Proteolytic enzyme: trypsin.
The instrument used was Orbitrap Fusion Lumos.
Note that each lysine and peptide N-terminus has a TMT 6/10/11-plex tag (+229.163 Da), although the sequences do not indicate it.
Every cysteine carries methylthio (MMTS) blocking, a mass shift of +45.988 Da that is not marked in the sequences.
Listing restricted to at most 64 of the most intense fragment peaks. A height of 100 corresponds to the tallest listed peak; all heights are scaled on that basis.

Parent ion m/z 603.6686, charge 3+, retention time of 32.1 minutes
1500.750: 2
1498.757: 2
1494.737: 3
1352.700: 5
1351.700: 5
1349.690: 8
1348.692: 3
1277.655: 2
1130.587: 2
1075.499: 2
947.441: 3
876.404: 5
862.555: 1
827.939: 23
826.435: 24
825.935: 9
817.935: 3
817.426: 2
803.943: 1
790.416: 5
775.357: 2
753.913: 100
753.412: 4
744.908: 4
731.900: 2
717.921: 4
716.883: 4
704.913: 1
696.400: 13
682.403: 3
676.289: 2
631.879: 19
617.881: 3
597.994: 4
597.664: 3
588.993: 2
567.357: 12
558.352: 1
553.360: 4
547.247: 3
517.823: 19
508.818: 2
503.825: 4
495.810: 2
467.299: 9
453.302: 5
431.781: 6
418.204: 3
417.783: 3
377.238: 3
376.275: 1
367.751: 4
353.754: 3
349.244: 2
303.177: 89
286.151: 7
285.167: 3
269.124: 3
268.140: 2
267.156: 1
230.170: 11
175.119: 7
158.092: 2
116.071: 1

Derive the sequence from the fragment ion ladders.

A precursor at m/z 603.6686 with charge 3+ means a neutral mass of 1807.984 Da.

y-ion series, C-terminus onward, starting at 19.018 (water plus a proton):
y1 175.119: +156.101 = R
y2 303.177: +128.058 = Q
y3 418.204: +115.027 = D
y4 547.247: +129.043 = E
y5 676.289: +129.042 = E
y6 775.357: +99.068 = V
y7 876.404: +101.047 = T
y8 947.441: +71.037 = A
y9 1075.499: +128.058 = Q
The last y ion falls 733.49 short of MH+, which corresponds to perhaps F + K(+229.16), after taking off the terminal +229.16 (order unknown)

b ladder (N-terminus first), start = proton (1.007):
b1 377.238: +376.231 = F with the terminal +229.16
b3 862.555: +485.317 = perhaps K(+229.16) + Q (order unknown)

b 377.238 plus y 1075.499 differs from the neutral mass plus two protons by 357.26 = K(+229.16)

For the matched peptide, FKQATVEEDQR, the calculated mass is 1807.983 Da.

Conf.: 99%
Peak assignments:
- y1-NH3+, 158.092
- y1+, 175.119
- tag ion, 230.170
- y2-H2O+, 285.167
- y2-NH3+, 286.151
- y2+, 303.177
- a1+, 349.244
- b2++, 367.751
- b1+, 377.238
- y3+, 418.204
- b3++, 431.781
- b4++, 467.299
- b5-H2O++, 508.818
- b5++, 517.823
- y4+, 547.247
- b6-H2O++, 558.352
- b6++, 567.357
- parent-H2O+++, 597.664
- parent-NH3+++, 597.994
- b7++, 631.879
- y5+, 676.289
- b8++, 696.400
- y10++, 716.883
- b9-H2O++, 744.908
- b9++, 753.913
- y6+, 775.357
- b10++, 817.935
- b3+, 862.555
- y7+, 876.404
- y8+, 947.441
- y9+, 1075.499